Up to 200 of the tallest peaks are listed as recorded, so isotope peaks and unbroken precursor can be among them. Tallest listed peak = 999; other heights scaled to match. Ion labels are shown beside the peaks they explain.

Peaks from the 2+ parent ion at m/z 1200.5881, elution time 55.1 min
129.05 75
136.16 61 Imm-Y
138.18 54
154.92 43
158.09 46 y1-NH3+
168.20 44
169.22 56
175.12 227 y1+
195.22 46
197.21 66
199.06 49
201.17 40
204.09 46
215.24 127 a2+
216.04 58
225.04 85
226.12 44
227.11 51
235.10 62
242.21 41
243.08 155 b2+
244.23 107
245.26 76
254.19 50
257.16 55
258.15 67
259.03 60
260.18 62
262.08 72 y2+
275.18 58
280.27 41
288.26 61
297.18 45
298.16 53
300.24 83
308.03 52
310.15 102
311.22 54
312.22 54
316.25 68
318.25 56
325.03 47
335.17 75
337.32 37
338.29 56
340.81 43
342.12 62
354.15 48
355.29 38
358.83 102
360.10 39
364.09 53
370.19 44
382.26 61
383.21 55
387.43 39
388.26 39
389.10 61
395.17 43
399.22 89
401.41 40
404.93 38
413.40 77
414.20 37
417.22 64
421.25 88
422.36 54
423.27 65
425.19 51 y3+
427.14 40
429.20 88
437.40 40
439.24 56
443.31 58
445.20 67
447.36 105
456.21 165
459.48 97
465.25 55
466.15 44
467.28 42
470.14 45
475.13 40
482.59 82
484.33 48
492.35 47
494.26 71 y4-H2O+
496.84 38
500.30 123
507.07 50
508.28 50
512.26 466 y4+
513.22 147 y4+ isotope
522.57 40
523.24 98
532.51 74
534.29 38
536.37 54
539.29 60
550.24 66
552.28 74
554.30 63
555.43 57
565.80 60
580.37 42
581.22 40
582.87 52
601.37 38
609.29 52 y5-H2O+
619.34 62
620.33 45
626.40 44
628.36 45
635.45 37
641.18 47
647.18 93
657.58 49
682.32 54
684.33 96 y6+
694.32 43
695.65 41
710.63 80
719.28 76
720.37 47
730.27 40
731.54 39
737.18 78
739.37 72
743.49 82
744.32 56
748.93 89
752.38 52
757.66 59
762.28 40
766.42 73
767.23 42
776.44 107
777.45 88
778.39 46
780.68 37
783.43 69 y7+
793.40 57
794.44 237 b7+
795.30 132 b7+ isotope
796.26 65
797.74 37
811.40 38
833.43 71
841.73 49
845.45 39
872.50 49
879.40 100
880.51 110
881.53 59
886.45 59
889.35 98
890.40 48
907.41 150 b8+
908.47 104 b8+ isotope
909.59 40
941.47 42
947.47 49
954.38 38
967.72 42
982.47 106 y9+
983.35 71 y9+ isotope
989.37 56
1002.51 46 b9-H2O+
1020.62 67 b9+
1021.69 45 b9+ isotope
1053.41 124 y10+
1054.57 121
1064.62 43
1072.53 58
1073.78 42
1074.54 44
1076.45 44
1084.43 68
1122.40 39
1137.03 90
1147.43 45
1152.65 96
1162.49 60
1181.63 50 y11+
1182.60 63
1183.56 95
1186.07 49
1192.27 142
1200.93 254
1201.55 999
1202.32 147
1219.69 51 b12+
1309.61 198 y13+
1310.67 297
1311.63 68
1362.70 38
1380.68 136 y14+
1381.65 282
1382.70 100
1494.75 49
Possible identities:
- ELLEDHGLLAGAQAAQVGDSYSR (0.99)
Modifications: none
Calculated mass: 2399.1717 Da
Mass error: -4.2 ppm
Matched intensity: 21%
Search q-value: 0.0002
Taxon: Homo sapiens
Measured neutral mass: 2399.162 Da

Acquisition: Biological source: Homo sapiens. Recorded for this sample: run type: fraction series; strain: HCCLM3; material: cultured cells; health: hepatocellular carcinoma; medium: DMEM with 10% fetal bovine serum; extract: whole-cell lysate tryptic peptides, high-pH reversed-phase fractionated; fraction: 3. The proteins had been digested by trypsin. MS instrument: Q Exactive HF | fragmentation: HCD. Expect fragment mass errors of up to 0.5 m/z.